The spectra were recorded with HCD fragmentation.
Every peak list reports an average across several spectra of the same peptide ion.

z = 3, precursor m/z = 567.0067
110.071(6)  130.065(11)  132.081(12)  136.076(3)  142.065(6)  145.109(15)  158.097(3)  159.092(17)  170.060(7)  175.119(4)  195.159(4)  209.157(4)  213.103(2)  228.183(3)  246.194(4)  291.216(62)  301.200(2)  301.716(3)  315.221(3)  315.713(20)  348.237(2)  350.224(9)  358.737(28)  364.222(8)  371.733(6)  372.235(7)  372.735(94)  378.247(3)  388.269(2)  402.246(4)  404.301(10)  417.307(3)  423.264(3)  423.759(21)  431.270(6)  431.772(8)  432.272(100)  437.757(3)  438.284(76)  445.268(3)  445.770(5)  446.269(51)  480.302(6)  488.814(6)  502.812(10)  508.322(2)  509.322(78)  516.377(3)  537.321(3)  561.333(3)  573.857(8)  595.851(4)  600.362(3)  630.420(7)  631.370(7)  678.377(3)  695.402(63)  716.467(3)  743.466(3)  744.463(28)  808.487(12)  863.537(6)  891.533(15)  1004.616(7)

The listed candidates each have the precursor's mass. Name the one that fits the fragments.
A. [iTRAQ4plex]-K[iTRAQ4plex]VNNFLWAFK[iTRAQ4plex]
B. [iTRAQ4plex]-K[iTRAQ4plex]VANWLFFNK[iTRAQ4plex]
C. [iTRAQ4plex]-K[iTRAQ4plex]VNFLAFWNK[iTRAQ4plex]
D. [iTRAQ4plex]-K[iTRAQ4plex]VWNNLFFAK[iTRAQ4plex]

Answer: A

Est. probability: 0.99
What each peak is: 372.735 = b4(2+), 509.322 = y3, 438.284 = y2, 695.402 = y4, 291.216 = y1, 446.269 = b5(2+), 744.463 = b4, 315.713 = b3(2+), 159.092 = immonium W, 145.109 = tag ion, 891.533 = b5, 808.487 = y5, 502.812 = b6(2+), 364.222 = b4-NH3(2+), 630.420 = b3, 1004.616 = b6, 631.370 = b8(2+), 863.537 = a5, 595.851 = b7(2+), 209.157 = b1(2+), 716.467 = a4, 561.333 = parent-NH3(3+), 417.307 = b1, 516.377 = b2, 437.757 = b5-NH3(2+), 678.377 = y4-NH3